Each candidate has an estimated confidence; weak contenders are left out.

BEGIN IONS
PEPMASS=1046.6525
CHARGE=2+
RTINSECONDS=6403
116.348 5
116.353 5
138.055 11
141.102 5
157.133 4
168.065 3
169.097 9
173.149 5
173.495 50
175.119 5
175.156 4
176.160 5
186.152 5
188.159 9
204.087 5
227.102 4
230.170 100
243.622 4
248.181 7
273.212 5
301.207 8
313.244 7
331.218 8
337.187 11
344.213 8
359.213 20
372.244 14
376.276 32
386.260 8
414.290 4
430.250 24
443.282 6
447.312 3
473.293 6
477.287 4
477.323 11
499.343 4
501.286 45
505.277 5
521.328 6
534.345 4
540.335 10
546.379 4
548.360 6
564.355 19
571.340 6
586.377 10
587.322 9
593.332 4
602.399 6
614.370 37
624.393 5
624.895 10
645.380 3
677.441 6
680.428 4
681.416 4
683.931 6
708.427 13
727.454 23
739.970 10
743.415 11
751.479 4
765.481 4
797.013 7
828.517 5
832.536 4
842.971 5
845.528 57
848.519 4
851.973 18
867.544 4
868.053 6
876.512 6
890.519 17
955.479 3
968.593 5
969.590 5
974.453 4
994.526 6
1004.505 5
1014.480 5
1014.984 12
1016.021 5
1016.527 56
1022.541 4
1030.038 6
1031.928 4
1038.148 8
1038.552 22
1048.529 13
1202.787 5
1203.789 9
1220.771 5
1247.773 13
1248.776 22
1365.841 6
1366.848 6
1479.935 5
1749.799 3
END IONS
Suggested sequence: (+229.16)-EAAILYK(+229.16)PAISTK(+229.16)
Confidence: 99%
Lower-ranked matches: none found
Precursor mass error: -0.4 ppm; Bonds covered: 11 of 12; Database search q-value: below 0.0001; Measured neutral mass: 2091.290 Da
Identified fragments:
* 376.276 = y1
* 477.323 = y2
* 564.355 = y3
* 677.441 = y4
* 845.528 = y6
* 1202.787 = y7
* 1365.841 = y8
* 739.970 = y9^2+
* 867.544 = y12^2+
* 359.213 = b1
* 430.250 = b2
* 501.286 = b3
* 614.370 = b4
* 727.454 = b5
* 890.519 = b6
* 1247.773 = b7
* 624.393 = b7^2+
* 331.218 = a1
* 473.293 = a3
* 586.377 = a4
* 1038.148 = precursor-17^2+
* 230.170 = tag ion
* 868.053 = y12^2+ M+1
* 1366.848 = y8 M+1
Likely co-fragmented peptide: (+229.16)-AAPAPAPAPAPAPEPPK(+229.16)EPEFDASK(+229.16) (3+, m/z 1047.58): b2 372.244, y3 534.345, b4 540.335, b6 708.427, b8 876.512, y7 1022.541

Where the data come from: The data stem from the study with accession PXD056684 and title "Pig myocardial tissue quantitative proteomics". The analysed material came from Sus scrofa domesticus. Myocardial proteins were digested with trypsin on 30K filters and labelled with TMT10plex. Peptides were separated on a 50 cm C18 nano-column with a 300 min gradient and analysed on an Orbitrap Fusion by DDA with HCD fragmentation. Sample details: strain: Large White; material: myocardial tissue. The enzyme used for digestion was trypsin. Fragmentation by HCD; spectra measured on Orbitrap Fusion.